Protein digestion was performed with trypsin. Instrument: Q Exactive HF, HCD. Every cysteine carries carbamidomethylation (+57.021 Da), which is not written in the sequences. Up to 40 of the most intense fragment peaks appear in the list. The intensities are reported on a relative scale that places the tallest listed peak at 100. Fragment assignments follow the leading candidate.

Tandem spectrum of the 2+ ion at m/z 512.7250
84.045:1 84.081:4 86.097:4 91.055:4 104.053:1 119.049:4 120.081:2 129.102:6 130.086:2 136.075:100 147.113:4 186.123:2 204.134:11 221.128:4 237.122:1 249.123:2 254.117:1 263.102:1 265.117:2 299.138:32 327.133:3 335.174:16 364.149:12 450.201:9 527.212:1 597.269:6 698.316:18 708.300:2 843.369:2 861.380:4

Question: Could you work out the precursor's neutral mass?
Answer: Multiplying (m/z − 1.00728) by 2 gives a neutral mass of 1023.435 Da.

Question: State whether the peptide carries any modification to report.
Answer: No, none to report.

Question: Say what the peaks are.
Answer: [(147.11, "y1 +K"), (204.13, "y2 +G"), (335.17, "y3 +M"), (450.20, "y4 +D"), (597.27, "y5 +F"), (299.14, "y5++"), (698.32, "y6 +T"), (861.38, "y7 +Y"), (327.13, "b2 +YY"), (129.10, "y1-H2O"), (130.09, "y1-NH3"), (186.12, "y2-H2O"), (843.37, "y7-H2O"), (221.13, "int. TF-CO"), (237.12, "int. YT-CO"), (249.12, "int. TF"), (263.10, "int. FD"), (265.12, "int. YT"), (364.15, "int. TFD"), (527.21, "int. YTFD"), (84.08, "imm. K-NH3"), (104.05, "imm. M"), (120.08, "imm. F"), (136.08, "imm. Y")]

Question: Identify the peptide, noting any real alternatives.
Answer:
1. YYTFDMGK	0.99

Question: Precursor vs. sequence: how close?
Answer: By calculation the m/z is 512.7259, which means an error of -1.7 ppm.

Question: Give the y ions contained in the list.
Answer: y1, y2, y3, y4, y5, y6 and y7.

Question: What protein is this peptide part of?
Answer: Pullulanase, type I (pulA, D8DXY8), residues 75 to 82.

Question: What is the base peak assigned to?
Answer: m/z 136.075 = imm. Y; the immonium ion of tyrosine.